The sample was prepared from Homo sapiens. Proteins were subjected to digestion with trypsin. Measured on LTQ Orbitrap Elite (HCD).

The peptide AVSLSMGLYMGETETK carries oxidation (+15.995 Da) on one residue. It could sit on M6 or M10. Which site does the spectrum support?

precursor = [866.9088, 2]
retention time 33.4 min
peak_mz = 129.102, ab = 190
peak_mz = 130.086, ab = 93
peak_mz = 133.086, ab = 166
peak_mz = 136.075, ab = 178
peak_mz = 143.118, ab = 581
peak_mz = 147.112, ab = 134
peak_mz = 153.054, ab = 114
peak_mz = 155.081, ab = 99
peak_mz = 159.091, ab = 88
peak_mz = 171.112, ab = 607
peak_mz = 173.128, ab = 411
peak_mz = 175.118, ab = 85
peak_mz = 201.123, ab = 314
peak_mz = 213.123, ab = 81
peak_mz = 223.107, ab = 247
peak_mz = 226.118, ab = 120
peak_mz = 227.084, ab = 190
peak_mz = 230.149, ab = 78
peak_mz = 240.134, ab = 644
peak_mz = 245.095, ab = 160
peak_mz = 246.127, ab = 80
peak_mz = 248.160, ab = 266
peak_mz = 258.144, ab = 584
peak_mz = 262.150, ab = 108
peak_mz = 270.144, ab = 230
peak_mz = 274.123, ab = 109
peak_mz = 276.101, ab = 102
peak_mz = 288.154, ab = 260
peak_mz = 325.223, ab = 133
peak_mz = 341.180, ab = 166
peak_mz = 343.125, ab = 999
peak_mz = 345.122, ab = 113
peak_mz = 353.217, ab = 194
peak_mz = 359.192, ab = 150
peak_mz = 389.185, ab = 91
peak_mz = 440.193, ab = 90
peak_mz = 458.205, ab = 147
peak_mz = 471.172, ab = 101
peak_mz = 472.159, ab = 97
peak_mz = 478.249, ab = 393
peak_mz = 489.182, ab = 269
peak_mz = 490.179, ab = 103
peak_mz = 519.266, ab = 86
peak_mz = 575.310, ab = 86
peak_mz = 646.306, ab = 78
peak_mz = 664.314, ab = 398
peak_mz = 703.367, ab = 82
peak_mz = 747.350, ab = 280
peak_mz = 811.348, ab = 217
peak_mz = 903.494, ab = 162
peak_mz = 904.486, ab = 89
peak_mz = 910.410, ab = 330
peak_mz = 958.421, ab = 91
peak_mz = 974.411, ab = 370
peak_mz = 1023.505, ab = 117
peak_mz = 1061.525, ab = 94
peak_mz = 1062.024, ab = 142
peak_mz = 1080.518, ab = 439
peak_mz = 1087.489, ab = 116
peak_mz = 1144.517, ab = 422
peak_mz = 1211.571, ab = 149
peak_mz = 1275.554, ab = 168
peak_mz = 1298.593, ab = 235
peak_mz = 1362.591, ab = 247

Checked against y7 at 811.348, y8 at 974.411 and y10 at 1144.517: M10 fits, no fit for M6. With the modification at M10, the peptide reads AVSLSMGLYM(ox)GETETK.

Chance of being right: 99%
Matched peaks: 240.13 b3-H2O, 171.11 b2, 258.14 b3, 143.12 a2, 1080.52 y10-CH4SO, 1144.52 y10, 173.13 int SL-CO, 664.31 y6, 478.25 y4, 974.41 y8, 910.41 y8-CH4SO, 201.12 int SL, 747.35 y7-CH4SO, 248.16 y2, 288.15 int SLS, 1362.59 y12, 1298.59 y12-CH4SO, 270.14 int SLS-H2O, 811.35 y7, 353.22 b4-H2O, 129.10 y1-H2O, 136.08 immonium Y, 1275.55 y11, 359.19 y3-H2O, 147.11 y1, 1087.49 y9, 276.10 int SMG, 130.09 y1-NH3, 389.19 int LSMG, 230.15 a3, 646.31 y6-H2O